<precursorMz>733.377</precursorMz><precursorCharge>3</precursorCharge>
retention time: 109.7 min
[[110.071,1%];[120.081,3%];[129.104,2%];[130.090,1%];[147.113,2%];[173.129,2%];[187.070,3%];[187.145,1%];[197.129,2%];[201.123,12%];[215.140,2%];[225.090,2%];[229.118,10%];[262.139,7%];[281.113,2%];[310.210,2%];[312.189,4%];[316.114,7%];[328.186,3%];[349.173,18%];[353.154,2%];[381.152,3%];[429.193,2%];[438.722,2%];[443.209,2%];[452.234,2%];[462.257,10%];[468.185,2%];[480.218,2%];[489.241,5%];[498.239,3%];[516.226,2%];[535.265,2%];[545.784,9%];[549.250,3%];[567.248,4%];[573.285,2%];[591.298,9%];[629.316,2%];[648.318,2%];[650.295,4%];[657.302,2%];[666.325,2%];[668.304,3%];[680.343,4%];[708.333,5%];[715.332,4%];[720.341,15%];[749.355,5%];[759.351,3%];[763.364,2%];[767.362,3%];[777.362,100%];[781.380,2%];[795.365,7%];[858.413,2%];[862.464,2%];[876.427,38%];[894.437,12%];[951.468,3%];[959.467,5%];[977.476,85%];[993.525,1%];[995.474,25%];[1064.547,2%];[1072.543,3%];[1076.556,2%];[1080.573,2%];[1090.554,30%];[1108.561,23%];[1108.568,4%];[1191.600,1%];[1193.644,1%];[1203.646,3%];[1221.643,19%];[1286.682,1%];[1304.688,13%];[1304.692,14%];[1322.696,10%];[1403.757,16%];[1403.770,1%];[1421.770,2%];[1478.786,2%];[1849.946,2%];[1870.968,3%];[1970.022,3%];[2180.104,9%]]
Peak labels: {"777.362": "y7", "977.476": "y9", "876.427": "y8", "1090.554": "y10", "995.474": "b10", "1108.561": "b11", "1221.643": "b12", "349.173": "y3", "1403.757": "y13", "720.341": "y6", "1304.692": "y12", "1304.688": "b13-H2O", "894.437": "b9", "201.123": "a2", "1322.696": "b13", "229.118": "b2", "462.257": "y4", "545.784": "y10²⁺", "591.298": "y5", "795.365": "b8", "262.139": "y2", "316.114": "internal-GEE", "708.333": "b7", "489.241": "y9²⁺", "959.467": "y9-H2O", "759.351": "y7-H2O", "328.186": "b3", "498.239": "b10²⁺", "767.362": "a8", "1072.543": "y10-H2O", "1970.022": "y19", "381.152": "internal-DAGH", "187.070": "internal-DA", "1870.968": "y18", "1203.646": "y11", "438.722": "y8²⁺", "573.285": "y5-H2O", "147.113": "y1", "1421.770": "b14", "215.140": "internal-TI", "353.154": "internal-AGHS", "858.413": "y8-H2O", "1478.786": "b15", "1849.946": "b18", "443.209": "b4", "197.129": "internal-TI-H2O", "1080.573": "a11", "110.071": "immonium H", "1286.682": "y12-H2O", "187.145": "internal-TI-CO", "1193.644": "a12"}
Leading candidate: DLVDAGHSVTILTVGEELSDK [0.99]
PTMs: none
Calculated mass: 2197.1114 Da
Bond coverage: 17 of 20
Observed mass: 2197.109 Da

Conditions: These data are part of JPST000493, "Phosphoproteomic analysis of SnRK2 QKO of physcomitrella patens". The sample: organism: Physcomitrella patens. enzyme=trypsin. Measured on TripleTOF 5600.